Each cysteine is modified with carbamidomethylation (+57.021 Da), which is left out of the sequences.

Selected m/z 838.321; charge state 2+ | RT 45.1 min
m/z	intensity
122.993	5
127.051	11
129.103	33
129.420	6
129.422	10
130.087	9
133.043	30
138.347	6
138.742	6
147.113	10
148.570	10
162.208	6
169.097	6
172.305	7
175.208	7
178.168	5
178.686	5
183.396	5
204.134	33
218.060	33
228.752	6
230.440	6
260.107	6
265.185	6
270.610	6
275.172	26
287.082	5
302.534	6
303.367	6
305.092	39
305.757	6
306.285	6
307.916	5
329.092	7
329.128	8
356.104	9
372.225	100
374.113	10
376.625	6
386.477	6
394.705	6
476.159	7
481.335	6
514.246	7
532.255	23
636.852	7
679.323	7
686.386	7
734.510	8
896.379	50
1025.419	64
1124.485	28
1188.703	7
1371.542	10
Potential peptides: {"CGSSCVEGCFCPAGK": "99%"}
Modifications: only the fixed ones
Molecular formula: C65H102N20O24S4
Bonds covered: 11 of 14
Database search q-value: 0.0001
Order not shown by the fragments: C1-G2, S4-C5, G8-C9
Ion assignments: 129.103 (y1-H2O); 130.087 (y1-NH3); 133.043 (a1); 147.113 (y1); 169.097 (int(PA)); 204.134 (y2); 218.060 (b2); 260.107 (int(CV)); 275.172 (y3); 287.082 (b3-H2O); 305.092 (b3); 329.128 (int(CPA)); 372.225 (y4); 374.113 (b4-H2O); 532.255 (y5); 679.323 (y6); 896.379 (y8); 1025.419 (y9); 1124.485 (y10); 1371.542 (y12)

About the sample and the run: The peptides come from proteins digested with trypsin. Measured on Q Exactive.